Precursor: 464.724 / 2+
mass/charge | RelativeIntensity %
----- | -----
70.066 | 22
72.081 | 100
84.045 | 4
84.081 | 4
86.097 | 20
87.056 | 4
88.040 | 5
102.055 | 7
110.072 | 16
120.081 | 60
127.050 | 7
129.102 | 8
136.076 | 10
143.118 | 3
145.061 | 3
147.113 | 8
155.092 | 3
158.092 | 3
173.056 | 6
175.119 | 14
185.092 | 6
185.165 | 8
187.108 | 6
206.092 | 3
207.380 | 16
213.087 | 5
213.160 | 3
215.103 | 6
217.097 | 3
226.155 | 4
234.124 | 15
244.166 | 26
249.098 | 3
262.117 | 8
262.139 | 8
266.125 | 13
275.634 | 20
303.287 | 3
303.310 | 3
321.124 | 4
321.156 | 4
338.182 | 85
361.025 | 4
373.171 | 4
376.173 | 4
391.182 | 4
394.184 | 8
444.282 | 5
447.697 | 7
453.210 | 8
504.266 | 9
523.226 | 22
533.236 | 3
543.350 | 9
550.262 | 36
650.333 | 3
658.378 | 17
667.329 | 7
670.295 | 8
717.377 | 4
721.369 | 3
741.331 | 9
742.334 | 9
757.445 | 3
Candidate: NFYLEDK
Posterior probability: 98%
Chemical formula: C43H61N9O14; Share of listed intensity explained: 25%; Protein's organism: Mus musculus
Fragment annotation: 147.113 [y1], 262.139 [y2], 391.182 [y3], 504.266 [y4], 667.329 [y5], 262.117 [b2], 129.102 [y1-H2O], 373.171 [y3-H2O], 87.056 [a1], 234.124 [a2], 84.045 [imm E-H2O], 84.081 [imm K-NH3], 86.097 [imm L/I], 88.040 [imm D], 102.055 [imm E], 120.081 [imm F], 136.076 [imm Y]
Another precursor seems to contribute: HQQEFAVPDYR/3 at m/z 463.89, with 175.119 [y1], 266.125 [b2], 338.182 [y2], 394.184 [b3], 453.210 [y3], 523.226 [b4], 550.262 [y4], 670.295 [b5], 741.331 [b6]

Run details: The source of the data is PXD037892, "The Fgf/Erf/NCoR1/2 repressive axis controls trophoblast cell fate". The biological material was derived from Mus musculus. Conditions of this sample: strain: TSGFP trophoblast stem cell line; material: trophoblast stem cells; genotype: Tbl1x-3xFlag overexpression; treatment: PD0325901; dose: 3 µM; extract: anti-FLAG co-immunoprecipitation of nuclear extract, on-bead digest; method: Q Exactive HF. For digestion, trypsin was used. The spectra were recorded with HCD fragmentation.